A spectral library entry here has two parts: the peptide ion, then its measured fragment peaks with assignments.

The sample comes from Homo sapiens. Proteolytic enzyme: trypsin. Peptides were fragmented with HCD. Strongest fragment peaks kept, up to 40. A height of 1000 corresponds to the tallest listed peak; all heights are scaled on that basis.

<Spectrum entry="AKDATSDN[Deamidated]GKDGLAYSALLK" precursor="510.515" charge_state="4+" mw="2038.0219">
<peaks>
<ion mz="136.0757" intensity="1000" ann="Imm-Y"/>
<ion mz="531.3500" intensity="959" ann="y5"/>
<ion mz="694.4127" intensity="582" ann="y6"/>
<ion mz="129.1023" intensity="534" ann="y1-H2O"/>
<ion mz="444.3176" intensity="279" ann="y4"/>
<ion mz="260.1967" intensity="263" ann="y2"/>
<ion mz="765.4505" intensity="257" ann="y7"/>
<ion mz="272.1601" intensity="256" ann="SAL internal"/>
<ion mz="373.2808" intensity="198" ann="y3"/>
<ion mz="637.7969" intensity="176" ann="b13(2+)"/>
<ion mz="147.1127" intensity="176" ann="y1"/>
<ion mz="659.3199" intensity="168"/>
<ion mz="623.7998" intensity="165"/>
<ion mz="581.2551" intensity="164" ann="b12(2+)"/>
<ion mz="673.3124" intensity="161" ann="b14(2+)"/>
<ion mz="207.1123" intensity="142"/>
<ion mz="129.0547" intensity="131"/>
<ion mz="200.1393" intensity="131" ann="b2"/>
<ion mz="487.2505" intensity="122" ann="b5"/>
<ion mz="676.3775" intensity="122"/>
<ion mz="347.7101" intensity="114" ann="y6(2+)"/>
<ion mz="878.3828" intensity="108"/>
<ion mz="689.3082" intensity="102" ann="b7"/>
<ion mz="386.2022" intensity="100" ann="b4"/>
<ion mz="469.2432" intensity="100" ann="b5-H2O"/>
<ion mz="315.1661" intensity="99" ann="b3"/>
<ion mz="311.2591" intensity="91"/>
<ion mz="130.0863" intensity="90" ann="y1-NH3"/>
<ion mz="675.8693" intensity="89" ann="y13(2+)"/>
<ion mz="159.0767" intensity="85" ann="SA internal"/>
<ion mz="304.1300" intensity="83"/>
<ion mz="618.3543" intensity="79" ann="y12(2+)"/>
<ion mz="343.1618" intensity="78"/>
<ion mz="286.1391" intensity="76" ann="DGL internal"/>
<ion mz="733.8793" intensity="75"/>
<ion mz="119.0492" intensity="73"/>
<ion mz="111.0443" intensity="71"/>
<ion mz="450.9391" intensity="70"/>
<ion mz="664.3051" intensity="67" ann="b14-H2O(2+)"/>
<ion mz="1050.5879" intensity="65" ann="y10"/>
</peaks>
</Spectrum>
Estimated confidence: 0.99